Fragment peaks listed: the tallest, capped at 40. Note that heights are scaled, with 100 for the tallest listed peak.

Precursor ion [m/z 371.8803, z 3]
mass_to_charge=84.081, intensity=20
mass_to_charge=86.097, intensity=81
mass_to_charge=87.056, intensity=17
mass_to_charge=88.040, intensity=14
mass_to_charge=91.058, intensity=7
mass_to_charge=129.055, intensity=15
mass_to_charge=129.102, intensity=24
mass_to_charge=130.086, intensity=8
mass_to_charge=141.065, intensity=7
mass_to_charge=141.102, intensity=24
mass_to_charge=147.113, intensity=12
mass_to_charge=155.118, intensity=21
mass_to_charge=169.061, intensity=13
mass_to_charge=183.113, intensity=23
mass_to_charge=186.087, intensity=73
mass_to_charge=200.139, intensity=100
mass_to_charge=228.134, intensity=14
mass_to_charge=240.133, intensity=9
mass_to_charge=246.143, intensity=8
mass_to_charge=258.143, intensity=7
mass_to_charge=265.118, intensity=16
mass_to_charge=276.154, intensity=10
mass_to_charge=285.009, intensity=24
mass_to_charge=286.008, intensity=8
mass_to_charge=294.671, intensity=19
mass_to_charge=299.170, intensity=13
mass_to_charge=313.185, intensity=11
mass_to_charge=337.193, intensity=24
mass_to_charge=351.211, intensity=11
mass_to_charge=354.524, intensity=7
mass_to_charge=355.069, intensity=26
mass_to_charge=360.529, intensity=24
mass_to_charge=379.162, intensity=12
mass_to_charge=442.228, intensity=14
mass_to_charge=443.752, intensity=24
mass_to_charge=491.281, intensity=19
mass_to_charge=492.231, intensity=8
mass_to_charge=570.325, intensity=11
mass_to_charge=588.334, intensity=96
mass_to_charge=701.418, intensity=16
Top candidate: NIANLPSKEK
Estimated probability: 99%
Modified residues: none | Calculated monoisotopic mass: 1112.6190 Da | Error: +0.1 ppm | Matched intensity: 68% | Cleavages seen: 7 of 9 | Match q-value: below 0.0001 | Protein match: Oxalate decarboxylase (BATR1942_14555, A0ABN3ZFJ5)
Fragment matches: {"a2": 200.139, "y5": 588.334, "L/I immonium": 86.097, "internal AN": 186.087, "y8++": 443.752, "y1-H2O": 129.102, "K-NH3 immonium": 84.081, "y5++": 294.671, "y4": 491.281, "a1": 87.056, "y6": 701.418, "internal PSKE": 442.228, "b2": 228.134, "b3": 299.170, "y1": 147.113, "internal PSK": 313.185, "y6++": 351.211, "y5-H2O": 570.325, "y2": 276.154, "y4++": 246.143, "y1-NH3": 130.086, "y2-H2O": 258.143}

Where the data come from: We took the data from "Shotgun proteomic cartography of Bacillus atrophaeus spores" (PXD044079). Taxonomy: Bacillus atrophaeus ATCC 9372. Sample conditions: strain: ATCC 9372; material: spores; extract: SDS-PAGE single band, trypsin digest. enzyme=trypsin. The peptides were measured on Q Exactive HF.